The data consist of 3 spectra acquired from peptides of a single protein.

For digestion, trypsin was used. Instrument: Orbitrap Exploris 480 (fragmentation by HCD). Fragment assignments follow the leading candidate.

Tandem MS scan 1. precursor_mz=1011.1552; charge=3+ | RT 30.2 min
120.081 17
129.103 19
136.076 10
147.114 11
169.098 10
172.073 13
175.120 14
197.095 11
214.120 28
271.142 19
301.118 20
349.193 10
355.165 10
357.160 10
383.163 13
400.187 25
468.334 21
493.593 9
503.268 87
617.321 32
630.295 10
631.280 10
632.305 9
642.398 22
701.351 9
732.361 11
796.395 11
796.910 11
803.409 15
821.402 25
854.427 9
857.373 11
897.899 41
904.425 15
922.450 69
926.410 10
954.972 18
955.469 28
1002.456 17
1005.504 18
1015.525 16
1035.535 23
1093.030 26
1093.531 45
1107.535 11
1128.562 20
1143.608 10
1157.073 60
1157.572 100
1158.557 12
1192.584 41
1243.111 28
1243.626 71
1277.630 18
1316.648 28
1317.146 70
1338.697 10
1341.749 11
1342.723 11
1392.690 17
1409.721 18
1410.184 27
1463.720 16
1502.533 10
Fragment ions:
* 120.081 = immonium F
* 129.103 = y1-H2O
* 136.076 = immonium Y
* 147.114 = y1
* 172.073 = internal-NG
* 197.095 = b2-NH3
* 214.120 = b2
* 271.142 = b3
* 301.118 = internal-NGE
* 349.193 = y3
* 357.160 = internal-PGAM
* 383.163 = b4-NH3
* 400.187 = b4
* 503.268 = y5
* 617.321 = y6
* 630.295 = b6-H2O
* 631.280 = b6-NH3
* 732.361 = y14^2+
* 796.395 = y15^2+
* 821.402 = y8
* 922.450 = y9
* 954.972 = y18^2+
* 955.469 = y18^2+ isotope
* 1035.535 = y10
* 1093.030 = y20^2+
* 1093.531 = y20^2+ isotope
* 1128.562 = y21^2+
* 1157.073 = y22^2+
* 1157.572 = y22^2+ isotope
* 1192.584 = y23^2+
* 1243.111 = y24^2+
* 1277.630 = y12
* 1316.648 = y25^2+
* 1317.146 = y25^2+ isotope
* 1463.720 = y14
Potential peptides:
1. VNGEFTAGAYITTDKADNQITGFNPGAMK, probability 90%

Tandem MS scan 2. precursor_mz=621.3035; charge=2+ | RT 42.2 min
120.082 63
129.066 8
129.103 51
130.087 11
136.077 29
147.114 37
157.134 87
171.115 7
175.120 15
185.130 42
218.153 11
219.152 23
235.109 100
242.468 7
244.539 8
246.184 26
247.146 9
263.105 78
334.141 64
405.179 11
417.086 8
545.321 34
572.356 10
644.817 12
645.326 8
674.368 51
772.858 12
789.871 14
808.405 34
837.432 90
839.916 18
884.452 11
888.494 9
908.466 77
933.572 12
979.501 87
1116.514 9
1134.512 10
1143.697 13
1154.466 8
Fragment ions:
* 120.082 = immonium F
* 136.077 = immonium Y
* 175.120 = y1
* 235.109 = a2
* 263.105 = b2
* 334.141 = b3
* 405.179 = b4
* 545.321 = y4
* 674.368 = y5
* 837.432 = y6
* 908.466 = y7
* 979.501 = y8
Potential peptides:
1. DFAAYEAWLR, probability 99%

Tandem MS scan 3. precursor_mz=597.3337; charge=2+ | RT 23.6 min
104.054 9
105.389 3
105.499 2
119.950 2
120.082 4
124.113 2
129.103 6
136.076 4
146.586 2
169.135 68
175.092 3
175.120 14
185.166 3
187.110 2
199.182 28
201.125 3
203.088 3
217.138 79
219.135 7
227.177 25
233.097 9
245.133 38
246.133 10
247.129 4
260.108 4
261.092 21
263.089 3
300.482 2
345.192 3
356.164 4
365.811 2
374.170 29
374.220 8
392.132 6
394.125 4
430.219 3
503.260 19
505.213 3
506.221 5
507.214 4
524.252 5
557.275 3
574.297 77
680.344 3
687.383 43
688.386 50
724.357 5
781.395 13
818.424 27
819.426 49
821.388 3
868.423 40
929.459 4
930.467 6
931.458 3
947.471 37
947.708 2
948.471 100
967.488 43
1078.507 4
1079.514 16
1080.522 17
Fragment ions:
* 136.076 = immonium Y
* 175.120 = y1
* 199.182 = a2
* 227.177 = b2
* 507.214 = y4-NH3
* 524.252 = y4
* 724.357 = y6
* 781.395 = y7
* 868.423 = y8
* 967.488 = y9
Potential peptides:
1. ILVSGSLAYDR, probability 99%
Probable co-eluting peptide: LMEMIAEQAR, 2+, precursor 596.30. Ions: b2 245.133, y3 374.220, y4 503.260, y5 574.297, y6 687.383, y7 818.424, y8 947.471, y9 1078.507

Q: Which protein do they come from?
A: Carbohydrate kinase family protein (C3Y92_08735, A0A4P6HKX3, Solidesulfovibrio carbinolicus).

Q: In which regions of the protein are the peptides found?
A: ILVSGSLAYDR (3-13), DFAAYEAWLR (73-82), VNGEFTAGAYITTDKADNQITGFNPGAMK (94-122).

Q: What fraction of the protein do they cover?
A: The sequence coverage is 50 of 311 residues, equal to 16%.